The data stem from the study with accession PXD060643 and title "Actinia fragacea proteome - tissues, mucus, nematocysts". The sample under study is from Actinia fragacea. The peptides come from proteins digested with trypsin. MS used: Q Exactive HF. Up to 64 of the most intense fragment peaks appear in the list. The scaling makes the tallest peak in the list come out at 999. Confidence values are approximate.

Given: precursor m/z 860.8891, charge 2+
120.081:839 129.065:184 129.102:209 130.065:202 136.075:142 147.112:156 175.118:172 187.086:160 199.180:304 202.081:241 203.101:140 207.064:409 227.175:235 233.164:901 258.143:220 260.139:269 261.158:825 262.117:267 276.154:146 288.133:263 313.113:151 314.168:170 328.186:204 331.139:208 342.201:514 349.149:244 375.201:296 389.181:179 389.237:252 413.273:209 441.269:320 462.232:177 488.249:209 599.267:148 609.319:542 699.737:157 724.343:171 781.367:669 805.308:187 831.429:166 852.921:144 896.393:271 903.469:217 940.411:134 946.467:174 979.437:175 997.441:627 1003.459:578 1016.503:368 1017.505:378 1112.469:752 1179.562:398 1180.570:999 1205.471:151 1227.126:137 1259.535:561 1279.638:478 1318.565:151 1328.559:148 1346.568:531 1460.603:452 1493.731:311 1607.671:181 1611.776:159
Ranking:
1. IFNSFDTDGN(deam)GYIEK - 0.99
Modifications: deamidation on N10; Elemental formula: C77H109N17O28; Matched intensity: 47%
Assigned peaks: 147.112: y1 | 276.154: y2 | 389.237: y3 | 609.319: y5 | 724.343: y6 | 781.367: y7 | 896.393: y8 | 997.441: y9 | 1259.535: y11 | 1346.568: y12 | 1460.603: y13 | 1607.671: y14 | 261.158: b2 | 375.201: b3 | 462.232: b4 | 129.102: y1-H2O | 258.143: y2-H2O | 979.437: y9-H2O | 1328.559: y12-H2O | 233.164: a2 | 202.081: internal-NS | 262.117: internal-FN | 331.139: internal-FNS-H2O | 349.149: internal-FNS | 120.081: imm. F | 136.075: imm. Y